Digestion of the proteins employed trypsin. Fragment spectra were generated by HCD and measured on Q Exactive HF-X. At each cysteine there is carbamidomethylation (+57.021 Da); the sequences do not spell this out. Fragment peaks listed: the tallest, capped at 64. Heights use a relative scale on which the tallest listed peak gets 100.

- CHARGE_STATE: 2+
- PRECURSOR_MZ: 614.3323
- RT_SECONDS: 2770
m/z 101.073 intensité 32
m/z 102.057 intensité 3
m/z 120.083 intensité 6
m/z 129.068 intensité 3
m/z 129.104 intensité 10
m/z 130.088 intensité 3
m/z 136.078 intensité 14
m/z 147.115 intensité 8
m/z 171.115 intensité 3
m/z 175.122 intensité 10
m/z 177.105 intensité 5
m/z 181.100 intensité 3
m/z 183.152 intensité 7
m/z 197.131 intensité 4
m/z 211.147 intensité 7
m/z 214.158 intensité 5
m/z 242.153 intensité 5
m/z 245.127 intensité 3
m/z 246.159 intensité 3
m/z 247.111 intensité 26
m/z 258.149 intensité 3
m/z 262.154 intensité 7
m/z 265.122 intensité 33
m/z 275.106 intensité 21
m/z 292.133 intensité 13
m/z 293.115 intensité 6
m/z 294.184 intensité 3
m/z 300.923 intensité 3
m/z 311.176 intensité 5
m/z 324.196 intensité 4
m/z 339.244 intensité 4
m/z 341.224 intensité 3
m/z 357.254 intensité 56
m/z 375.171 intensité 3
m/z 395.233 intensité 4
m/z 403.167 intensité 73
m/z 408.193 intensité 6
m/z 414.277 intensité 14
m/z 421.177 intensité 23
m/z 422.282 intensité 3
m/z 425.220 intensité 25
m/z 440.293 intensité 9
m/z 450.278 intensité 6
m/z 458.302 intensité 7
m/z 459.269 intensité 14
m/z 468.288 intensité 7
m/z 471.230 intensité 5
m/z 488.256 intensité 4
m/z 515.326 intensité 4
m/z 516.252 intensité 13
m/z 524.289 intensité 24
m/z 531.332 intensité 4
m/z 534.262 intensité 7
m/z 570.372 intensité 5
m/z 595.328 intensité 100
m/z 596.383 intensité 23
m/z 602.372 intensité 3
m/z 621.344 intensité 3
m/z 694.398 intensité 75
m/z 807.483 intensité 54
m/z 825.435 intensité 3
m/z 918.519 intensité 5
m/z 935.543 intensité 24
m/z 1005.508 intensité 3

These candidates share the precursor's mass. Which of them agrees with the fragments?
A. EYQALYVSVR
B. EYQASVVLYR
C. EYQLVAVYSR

Answer C: EYQLVAVYSR. b and y ions matched: 5 for A, 5 for B and 11 for C.

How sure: 0.99
Fragment assignments:
101.073  imm(Q)
102.057  a1
136.078  imm(Y)
171.115  int(VA)
175.122  y1
214.158  int(QL-CO)
242.153  int(QL)
245.127  y2-NH3
262.154  y2
265.122  a2
275.106  b2-H2O
292.133  int(YQ)
293.115  b2
341.224  int(QLV)
403.167  b3-H2O
408.193  y3-NH3
421.177  b3
425.220  y3
459.269  y8-H2O^2
516.252  b4-H2O
524.289  y4
534.262  b4
595.328  y5
694.398  y6
807.483  y7
918.519  y8-NH3
935.543  y8